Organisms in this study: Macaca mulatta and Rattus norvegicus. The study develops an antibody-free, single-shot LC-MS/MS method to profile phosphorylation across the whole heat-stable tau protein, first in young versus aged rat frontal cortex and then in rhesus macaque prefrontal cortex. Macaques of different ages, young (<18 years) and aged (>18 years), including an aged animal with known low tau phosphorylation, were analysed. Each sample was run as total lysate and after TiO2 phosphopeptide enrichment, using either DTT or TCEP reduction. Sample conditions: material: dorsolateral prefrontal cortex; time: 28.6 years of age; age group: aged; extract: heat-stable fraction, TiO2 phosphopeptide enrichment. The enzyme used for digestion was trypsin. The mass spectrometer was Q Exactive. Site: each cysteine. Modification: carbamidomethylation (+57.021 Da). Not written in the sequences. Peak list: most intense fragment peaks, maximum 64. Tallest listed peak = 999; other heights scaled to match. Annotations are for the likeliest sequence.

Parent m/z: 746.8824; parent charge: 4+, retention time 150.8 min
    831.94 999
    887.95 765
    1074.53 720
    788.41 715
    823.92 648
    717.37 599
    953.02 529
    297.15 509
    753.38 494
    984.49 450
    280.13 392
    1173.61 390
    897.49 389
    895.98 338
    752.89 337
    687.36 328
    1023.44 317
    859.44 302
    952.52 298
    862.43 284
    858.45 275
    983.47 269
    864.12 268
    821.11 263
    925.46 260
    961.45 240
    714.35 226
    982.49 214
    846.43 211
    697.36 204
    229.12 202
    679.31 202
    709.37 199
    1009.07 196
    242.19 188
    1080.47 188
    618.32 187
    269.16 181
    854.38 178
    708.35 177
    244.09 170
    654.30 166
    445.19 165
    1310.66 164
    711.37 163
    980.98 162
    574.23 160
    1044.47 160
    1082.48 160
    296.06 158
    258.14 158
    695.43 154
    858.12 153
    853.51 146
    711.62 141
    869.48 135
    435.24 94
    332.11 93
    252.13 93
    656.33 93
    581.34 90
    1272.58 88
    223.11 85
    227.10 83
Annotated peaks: y5 at 618.32; y7 +ID at 846.43; y8 +D at 961.45; y9 +I at 1074.53; y10 +V at 1173.61; y11 +H at 1310.66; y15++ at 831.94; y16++ +K at 895.98; y17++ +L at 952.52; y18++ +I at 1009.07; y22+++ at 821.11; y23+++ +E at 864.12; b2 +S[Phospho]Q at 296.06; y2-H2O at 258.14; y4-NH3 at 445.19; b3-H3PO4 at 297.15; b9-H3PO4 at 983.47; internal TDD at 332.11; y17++ isotope at 953.02
Top candidate: S[Phospho]QVETDDLILKPGVVHVIDIDRGEEK, 98%
Molecular formula: C126H211N34O47P | Theoretical neutral mass: 2983.4903 Da | Precursor mass error: +3.4 ppm | Intensity explained: 35% | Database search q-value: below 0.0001 | Observed mass: 2983.500 Da | Residues whose order the peaks leave open: S1-Q2, T5-L8, P12-V15, I20-D21, R22-K26